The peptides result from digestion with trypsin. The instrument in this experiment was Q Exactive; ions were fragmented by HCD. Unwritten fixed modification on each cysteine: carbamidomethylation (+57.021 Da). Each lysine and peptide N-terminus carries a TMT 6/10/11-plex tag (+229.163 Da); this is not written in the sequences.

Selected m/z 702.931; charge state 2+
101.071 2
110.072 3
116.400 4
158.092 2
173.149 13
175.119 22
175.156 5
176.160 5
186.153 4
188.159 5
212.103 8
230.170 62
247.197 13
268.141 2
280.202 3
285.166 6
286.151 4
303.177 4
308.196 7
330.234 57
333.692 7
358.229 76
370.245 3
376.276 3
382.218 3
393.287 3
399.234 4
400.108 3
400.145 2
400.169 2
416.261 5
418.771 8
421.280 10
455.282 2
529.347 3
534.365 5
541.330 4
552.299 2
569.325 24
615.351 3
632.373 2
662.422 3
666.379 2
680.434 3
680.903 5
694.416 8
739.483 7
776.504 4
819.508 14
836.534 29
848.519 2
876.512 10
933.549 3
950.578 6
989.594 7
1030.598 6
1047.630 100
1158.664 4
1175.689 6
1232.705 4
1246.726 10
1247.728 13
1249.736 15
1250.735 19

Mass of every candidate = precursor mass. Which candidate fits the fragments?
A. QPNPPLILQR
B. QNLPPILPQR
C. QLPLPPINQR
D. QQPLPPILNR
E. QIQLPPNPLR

QPNPPLILQR, option A.

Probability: 0.99
What each peak is:
101.071 Q immonium
158.092 y1-17
175.119 y1
212.103 int PN
230.170 whole tag
285.166 y2-18
286.151 y2-17
303.177 y2
308.196 int PPL
330.234 a1
358.229 b1
370.245 y6^2
399.234 y3-17
416.261 y3
418.771 y7^2
421.280 int PPLI
455.282 b2
529.347 y4
534.365 int PPLIL
541.330 a3
552.299 b3-17
569.325 b3
632.373 int PNPPLI
662.422 int PPLILQ
666.379 b4
694.416 precursor-17^2
739.483 y6
819.508 y7-17
836.534 y7
848.519 a6
876.512 b6
933.549 y8-17
950.578 y8
989.594 b7
1030.598 y9-17
1047.630 y9